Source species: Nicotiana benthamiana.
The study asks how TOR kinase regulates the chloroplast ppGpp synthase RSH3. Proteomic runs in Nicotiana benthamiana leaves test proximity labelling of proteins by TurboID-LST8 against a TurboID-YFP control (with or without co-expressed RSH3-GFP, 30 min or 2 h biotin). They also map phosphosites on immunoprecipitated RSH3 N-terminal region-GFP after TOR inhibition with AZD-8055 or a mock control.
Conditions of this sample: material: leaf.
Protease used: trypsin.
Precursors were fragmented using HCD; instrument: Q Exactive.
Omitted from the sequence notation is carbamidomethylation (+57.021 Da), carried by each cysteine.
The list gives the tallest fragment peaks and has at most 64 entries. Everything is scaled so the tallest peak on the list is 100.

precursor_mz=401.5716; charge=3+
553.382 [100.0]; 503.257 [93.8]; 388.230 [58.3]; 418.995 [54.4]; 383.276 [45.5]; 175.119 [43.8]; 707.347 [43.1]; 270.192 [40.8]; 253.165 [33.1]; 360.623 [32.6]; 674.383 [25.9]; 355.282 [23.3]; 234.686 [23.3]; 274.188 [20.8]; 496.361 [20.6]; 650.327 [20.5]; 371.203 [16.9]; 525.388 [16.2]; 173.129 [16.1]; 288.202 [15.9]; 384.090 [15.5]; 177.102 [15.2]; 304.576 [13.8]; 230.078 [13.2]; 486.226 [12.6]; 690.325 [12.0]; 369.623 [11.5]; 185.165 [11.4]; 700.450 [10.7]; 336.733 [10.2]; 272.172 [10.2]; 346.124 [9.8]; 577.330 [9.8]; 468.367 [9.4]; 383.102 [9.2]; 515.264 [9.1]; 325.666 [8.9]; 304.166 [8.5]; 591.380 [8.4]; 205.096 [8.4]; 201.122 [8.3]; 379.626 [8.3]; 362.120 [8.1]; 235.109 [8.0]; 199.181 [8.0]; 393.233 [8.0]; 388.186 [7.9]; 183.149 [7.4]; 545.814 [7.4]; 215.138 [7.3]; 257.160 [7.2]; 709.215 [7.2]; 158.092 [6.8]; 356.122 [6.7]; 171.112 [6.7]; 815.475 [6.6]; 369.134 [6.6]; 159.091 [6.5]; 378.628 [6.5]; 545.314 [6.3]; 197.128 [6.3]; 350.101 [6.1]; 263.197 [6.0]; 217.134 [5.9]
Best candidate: IRIIGFDNVR - 99%
Modifications: none
Elemental formula: C54H91N17O14
Monoisotopic mass: 1201.6931 Da
Mass error: -0.1 ppm
Intensity explained: 62%
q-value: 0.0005
Measured neutral mass: 1201.693 Da
Peptide ends: one end was not made by the enzyme
Order taken from the database: none
Interpreted peaks:
* 175.12 = y1+
* 274.19 = y2+
* 388.23 = y3+
* 503.26 = y4+
* 650.33 = y5+
* 325.67 = y5++
* 707.35 = y6+
* 545.31 = y9++
* 270.19 = b2+
* 383.28 = b3+
* 496.36 = b4+
* 553.38 = b5+
* 700.45 = b6+
* 815.48 = b7+
* 158.09 = y1-NH3+
* 257.16 = y2-NH3+
* 371.20 = y3-NH3+
* 486.23 = y4-NH3+
* 690.33 = y6-NH3+
* 253.17 = b2-NH3+
* 355.28 = a3+
* 468.37 = a4+
* 525.39 = a5+
* 171.11 = internal IG
* 177.10 = internal GF-CO
* 205.10 = internal GF
* 230.08 = internal DN
* 545.81 = y9++ iso1